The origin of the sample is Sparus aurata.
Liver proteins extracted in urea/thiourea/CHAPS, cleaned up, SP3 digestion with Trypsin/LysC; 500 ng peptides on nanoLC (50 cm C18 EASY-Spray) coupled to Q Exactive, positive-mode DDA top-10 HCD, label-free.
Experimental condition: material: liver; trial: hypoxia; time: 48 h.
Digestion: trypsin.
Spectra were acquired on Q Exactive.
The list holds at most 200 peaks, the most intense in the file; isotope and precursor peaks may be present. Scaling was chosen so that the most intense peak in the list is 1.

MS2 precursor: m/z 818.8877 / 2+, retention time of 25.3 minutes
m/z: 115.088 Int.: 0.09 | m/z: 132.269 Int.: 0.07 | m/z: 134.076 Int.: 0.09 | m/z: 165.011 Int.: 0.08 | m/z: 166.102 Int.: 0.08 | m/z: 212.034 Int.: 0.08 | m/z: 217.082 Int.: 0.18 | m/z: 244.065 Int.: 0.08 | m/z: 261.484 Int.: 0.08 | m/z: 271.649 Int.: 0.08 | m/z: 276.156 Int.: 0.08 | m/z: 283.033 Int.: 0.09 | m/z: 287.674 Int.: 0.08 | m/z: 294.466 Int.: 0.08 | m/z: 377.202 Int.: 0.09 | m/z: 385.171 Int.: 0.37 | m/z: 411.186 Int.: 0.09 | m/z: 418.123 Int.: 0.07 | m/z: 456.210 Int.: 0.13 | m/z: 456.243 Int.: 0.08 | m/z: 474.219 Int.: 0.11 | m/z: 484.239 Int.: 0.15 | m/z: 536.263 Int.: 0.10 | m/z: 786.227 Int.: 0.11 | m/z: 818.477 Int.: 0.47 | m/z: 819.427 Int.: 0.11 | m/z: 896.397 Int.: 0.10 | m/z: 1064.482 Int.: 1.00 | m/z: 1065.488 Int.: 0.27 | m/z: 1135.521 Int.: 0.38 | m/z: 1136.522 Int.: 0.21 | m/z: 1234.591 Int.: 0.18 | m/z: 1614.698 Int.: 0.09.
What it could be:
* ILDGMFAVC[Carbamidomethyl]GVPDDK (60%)
* something unlisted (40%)
Precursor neutral mass: 1635.761 Da
What each peak is: [(474.219, "y4"), (1064.482, "b10"), (456.210, "y4-H2O"), (1065.488, "b10 isotope")]